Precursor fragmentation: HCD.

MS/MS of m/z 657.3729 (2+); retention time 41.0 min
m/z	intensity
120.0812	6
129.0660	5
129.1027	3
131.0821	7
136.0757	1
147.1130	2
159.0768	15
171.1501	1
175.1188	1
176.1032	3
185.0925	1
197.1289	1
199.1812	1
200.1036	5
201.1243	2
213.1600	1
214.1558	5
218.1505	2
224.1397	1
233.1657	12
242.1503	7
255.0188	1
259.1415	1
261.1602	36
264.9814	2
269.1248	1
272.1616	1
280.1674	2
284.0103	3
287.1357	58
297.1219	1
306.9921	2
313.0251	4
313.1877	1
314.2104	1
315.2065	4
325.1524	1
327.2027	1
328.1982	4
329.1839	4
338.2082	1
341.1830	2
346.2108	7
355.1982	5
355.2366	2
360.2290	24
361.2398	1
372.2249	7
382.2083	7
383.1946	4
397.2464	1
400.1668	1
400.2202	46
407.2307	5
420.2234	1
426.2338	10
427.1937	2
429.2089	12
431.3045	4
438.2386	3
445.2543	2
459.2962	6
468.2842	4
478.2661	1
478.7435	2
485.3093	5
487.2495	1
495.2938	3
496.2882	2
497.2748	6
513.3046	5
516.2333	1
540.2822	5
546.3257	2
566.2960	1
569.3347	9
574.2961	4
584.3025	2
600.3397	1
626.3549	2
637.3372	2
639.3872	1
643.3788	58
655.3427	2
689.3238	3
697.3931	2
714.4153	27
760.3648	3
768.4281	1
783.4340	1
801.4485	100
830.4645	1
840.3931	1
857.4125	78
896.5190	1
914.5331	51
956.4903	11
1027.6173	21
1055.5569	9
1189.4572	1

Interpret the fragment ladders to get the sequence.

Precursor (2+) at m/z 657.3729: neutral mass 1312.731 Da.

The y series goes from the C-terminus, and its starting value is water plus a proton (19.018):
y1 147.1130: +128.0952 = K
y2 218.1505: +71.0375 = A
y3 346.2108: +128.0603 = Q
y4 459.2962: +113.0854 = L/I
y5 546.3257: +87.0295 = S
y6 643.3788: +97.0531 = P
y7 714.4153: +71.0365 = A
y8 801.4485: +87.0332 = S
y9 914.5331: +113.0846 = L/I
y10 1027.6173: +113.0842 = L/I
Taking the last y ion from MH+ leaves 286.12 = a gap (residues unknown)

b series, read from the N-terminus, starting from a proton (1.007):
b2 159.0768: +158.0695 = a gap consistent with A + S, or G + T
b3 287.1357: +128.0589 = Q
b4 400.2202: +113.0845 = L/I
b5 513.3046: +113.0844 = L/I
b6 600.3397: +87.0351 = S
b8 768.4281: +168.0884 = a gap consistent with A + P

The steps fix {158.0695}QLLSAPSLQAK, where a mass stands for residues that they leave open. Each L may be isoleucine.

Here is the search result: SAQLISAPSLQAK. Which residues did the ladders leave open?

SA accounts for the 158.0695 gap (calc. 158.069).
The peptide's calculated mass is 1312.735 Da.

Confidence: 0.90
Fragment annotation: 801.4485: y8; 287.1357: b3; 643.3788: y6; 914.5331: y9; 400.2202: b4; 714.4153: y7; 1027.6173: y10; 159.0768: b2; 426.2338: internal PSLQ; 569.3347: y11-H2O++; 346.2108: y3; 131.0821: a2; 372.2249: a4; 242.1503: internal QL; 382.2083: b4-H2O; 497.2748: internal PSLQA; 459.2962: y4; 485.3093: a5; 513.3046: b5; 200.1036: internal AQ; 214.1558: internal QL-CO; 329.1839: y3-NH3; 328.1982: y3-H2O; 383.1946: b4-NH3; 495.2938: b5-H2O; 129.1027: y1-H2O; 626.3549: y6-NH3; 697.3931: y7-NH3; 218.1505: y2; 546.3257: y5; 355.2366: internal QLI; 201.1243: y2-NH3; 147.1130: y1; 896.5190: y9-H2O; 600.3397: b6; 269.1248: b3-H2O; 783.4340: y8-H2O; 313.1877: y6-H2O++; 185.0925: internal PS; 314.2104: internal LIS; 259.1415: a3; 768.4281: b8; 272.1616: internal ISA